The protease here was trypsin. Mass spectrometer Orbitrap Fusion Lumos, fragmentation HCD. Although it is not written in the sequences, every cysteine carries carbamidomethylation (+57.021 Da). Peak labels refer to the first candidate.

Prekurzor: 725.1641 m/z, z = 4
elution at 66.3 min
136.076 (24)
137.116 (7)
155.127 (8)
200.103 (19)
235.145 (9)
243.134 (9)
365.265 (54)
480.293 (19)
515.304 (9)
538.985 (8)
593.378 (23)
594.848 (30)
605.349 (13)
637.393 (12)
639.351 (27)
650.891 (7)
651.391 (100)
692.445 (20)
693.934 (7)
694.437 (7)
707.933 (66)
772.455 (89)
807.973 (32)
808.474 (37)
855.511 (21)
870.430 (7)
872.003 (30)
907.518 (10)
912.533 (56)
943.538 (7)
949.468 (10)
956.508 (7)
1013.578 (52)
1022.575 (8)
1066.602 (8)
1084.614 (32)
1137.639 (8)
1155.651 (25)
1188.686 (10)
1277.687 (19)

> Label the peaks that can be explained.
651.391 = b12++, 772.455 = b14++, 707.933 = b13++, 912.533 = y8+, 365.265 = y3+, 1013.578 = y9+, 808.474 = b15++ iso1, 807.973 = b15++, 1084.614 = y10+, 594.848 = b11++, 872.003 = b16++, 1155.651 = y11+, 136.076 = Imm-Y, 593.378 = y5+, 855.511 = y7+, 692.445 = y6+, 200.103 = internal AQ, 480.293 = y4+, 605.349 = b17+++, 907.518 = b17++, 1188.686 = b11+, 515.304 = b14+++, 243.134 = internal EL, 1137.639 = y11-H2O+, 155.127 = y1+, 1066.602 = y10-H2O+, 538.985 = b15+++, 137.116 = y1-H2O+

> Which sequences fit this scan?
K(+8)GIIR(+10)PGTAFELLEAQAATGYVIDPIK(+8) - 99%

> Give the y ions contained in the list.
y1, y3, y4, y5, y6, y7, y8, y9, y10 and y11.

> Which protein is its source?
Plectin (PLEC, Q15149), residues 4092 to 4118.

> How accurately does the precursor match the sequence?
Calculated m/z: 725.1641; error: 0.0 ppm.

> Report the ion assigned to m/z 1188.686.
Assignment for m/z 1188.686: b11+, i.e. the first 11 residues (KGIIRPGTAFE), charge 1+.